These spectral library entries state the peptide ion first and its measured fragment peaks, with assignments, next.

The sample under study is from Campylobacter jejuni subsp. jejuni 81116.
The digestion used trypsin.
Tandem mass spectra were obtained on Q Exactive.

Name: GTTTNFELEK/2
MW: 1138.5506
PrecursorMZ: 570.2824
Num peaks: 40
102.056 254 E immonium
110.072 719
113.071 215
120.081 458 F immonium
129.098 999
130.083 541
131.081 200 a2+
136.076 227
141.071 150
147.112 537 y1+
157.096 220
159.080 182
175.113 290
183.137 140
185.095 276
187.133 154
199.098 165
203.093 201
213.099 115
216.098 216
217.107 116
226.111 113
242.115 149 b3-H2O+
244.133 206
249.132 132
258.145 233 y2-H2O+
262.124 143
266.148 126
276.152 190 y2+
299.143 138
389.237 245 y3+
391.161 138 int NFE
518.282 145 y4+
523.763 133
552.281 139
665.352 215 y5+
676.310 115
779.390 298 y6+
880.442 267 y7+
981.492 145 y8+
Reliability: secure

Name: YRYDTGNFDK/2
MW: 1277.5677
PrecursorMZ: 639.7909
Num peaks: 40
101.090 87
110.072 412
120.081 762 F immonium
129.101 999 y1-H2O+
130.085 438 y1-NH3+
136.076 366 Y immonium
147.110 534
175.119 125
183.148 66
209.132 205
217.117 273
226.119 114
235.121 84
237.135 133
244.142 120
258.137 68
262.139 323 y2+
274.172 76
303.145 195 b2-NH3+
314.168 345
318.192 165
320.170 80 b2+
341.188 91
363.176 76
409.208 119 y3+
598.265 350 b4+
617.289 234
630.783 121 precursor-H2O++
681.320 116 y6+
699.304 70 b5+
756.332 204 b6+
773.362 72
842.377 123 a7+
870.374 626 b7+
940.518 217
989.448 350 a8+
1017.440 99 b8+
1039.590 127
1060.494 82
1132.471 370 b9+
Reliability: secure

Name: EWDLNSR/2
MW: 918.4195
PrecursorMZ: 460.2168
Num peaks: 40
101.078 97
102.055 238 a1+
110.071 388
120.081 456
130.073 999
132.080 363
136.076 163
147.111 342
150.058 101
155.093 192
157.071 357
159.093 549 W immonium
170.067 258
173.099 233
175.119 341 y1+
183.119 230
187.091 233
201.114 309
218.150 107
229.118 94
240.134 94
245.098 171
247.126 98
251.148 106
258.143 234
262.148 175 y2+
270.124 487
278.149 96
280.107 122
288.133 110 a2+
298.118 166 b2-H2O+
301.182 116
314.650 120
329.193 281
342.131 98
359.107 350
363.177 105
376.193 455 y3+
489.278 430 y4+
604.305 793 y5+
Reliability: secure

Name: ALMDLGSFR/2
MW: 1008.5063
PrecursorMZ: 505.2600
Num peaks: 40
102.054 104
104.053 513 M immonium
110.071 231
116.072 109
120.081 818 F immonium
129.101 982
130.080 373
136.076 136
147.110 244
157.133 999 a2+
169.133 140
175.106 402
185.120 656
197.132 126
201.106 133
203.085 112
213.092 408
215.139 240
217.128 148
226.123 248
230.113 521
233.162 200
235.120 209
243.133 250
247.077 115
251.124 156
258.145 105 int LGS
301.151 100
339.204 142
466.241 423 y4+
468.245 189
567.314 216
579.325 773 y5+
581.323 105
601.321 203
678.422 193
680.394 148
694.351 643 y6+
748.381 109
825.391 653 y7+
Reliability: secure

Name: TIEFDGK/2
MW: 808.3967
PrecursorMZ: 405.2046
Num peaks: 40
101.072 215
103.054 62
110.072 275
116.071 40
120.081 815 F immonium
126.092 33
129.100 456
130.083 229
136.076 491
140.072 81
143.116 95
147.110 357 y1+
167.081 45
169.126 104
173.084 33
175.116 157
187.142 999 a2+
204.134 377 y2+
215.137 92 b2+
218.150 48
226.119 45
231.113 96
233.143 123
244.145 54
251.121 59
260.169 77
283.140 33
288.203 31
291.655 43
319.161 177 y3+
322.189 41
379.252 33
400.232 51
407.252 55
466.230 113 y4+
485.250 79
577.259 146 y5-H2O+
582.305 116
595.275 212 y5+
644.375 106
Reliability: secure